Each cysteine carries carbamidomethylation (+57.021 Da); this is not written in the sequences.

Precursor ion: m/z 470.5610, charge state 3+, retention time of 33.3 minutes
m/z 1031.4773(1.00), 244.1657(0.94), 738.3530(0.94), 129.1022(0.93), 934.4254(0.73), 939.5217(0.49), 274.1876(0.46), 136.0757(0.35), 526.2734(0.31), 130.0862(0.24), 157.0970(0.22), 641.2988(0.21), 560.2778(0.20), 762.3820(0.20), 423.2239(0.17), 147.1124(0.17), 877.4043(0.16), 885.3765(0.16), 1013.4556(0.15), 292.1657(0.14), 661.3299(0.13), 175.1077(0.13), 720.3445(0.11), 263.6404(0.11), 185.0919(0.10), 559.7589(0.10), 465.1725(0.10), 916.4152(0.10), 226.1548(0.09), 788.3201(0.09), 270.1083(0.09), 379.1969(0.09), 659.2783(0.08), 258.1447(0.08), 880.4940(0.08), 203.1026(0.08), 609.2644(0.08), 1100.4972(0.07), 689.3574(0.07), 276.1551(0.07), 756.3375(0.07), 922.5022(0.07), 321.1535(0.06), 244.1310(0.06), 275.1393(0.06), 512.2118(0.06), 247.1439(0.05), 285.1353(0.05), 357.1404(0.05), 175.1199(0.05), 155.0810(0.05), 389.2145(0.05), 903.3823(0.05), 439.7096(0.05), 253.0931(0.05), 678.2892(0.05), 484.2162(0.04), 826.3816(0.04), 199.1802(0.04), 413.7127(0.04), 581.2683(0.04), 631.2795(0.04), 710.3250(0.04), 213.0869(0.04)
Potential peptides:
  YKSPGDTTHFEK: 99%
Modifications: none
Elemental formula: C63H92N16O21
Mass error: -0.8 ppm
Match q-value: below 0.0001
From protein: Protein kinase domain-containing protein (g.16810, A0A1B6EMR9)
Ions assigned:
147.1124 y(1)
276.1551 y(2)
423.2239 y(3)
560.2778 y(4)
661.3299 y(5)
762.3820 y(6)
877.4043 y(7)
934.4254 y(8)
1031.4773 y(9)
559.7589 y(10)(2+)
292.1657 b(2)
379.1969 b(3)
129.1022 y(1)-H2O
130.0862 y(1)-NH3
258.1447 y(2)-H2O
916.4152 y(8)-H2O
1100.4972 y(10)-H2O
275.1393 b(2)-NH3
270.1083 internal-PGD
357.1404 internal-SPGD
609.2644 internal-PGDTTH
136.0757 imm(Y)

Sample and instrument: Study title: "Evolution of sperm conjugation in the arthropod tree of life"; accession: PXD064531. Sample details: organism: Cuerna striata; material: spermatostyles (pooled from several males); extract: SDS-PAGE gel slice, in-gel tryptic digest; fraction: gel slice 4. The protein sample was treated with trypsin for digestion. Measured on Orbitrap Fusion Lumos.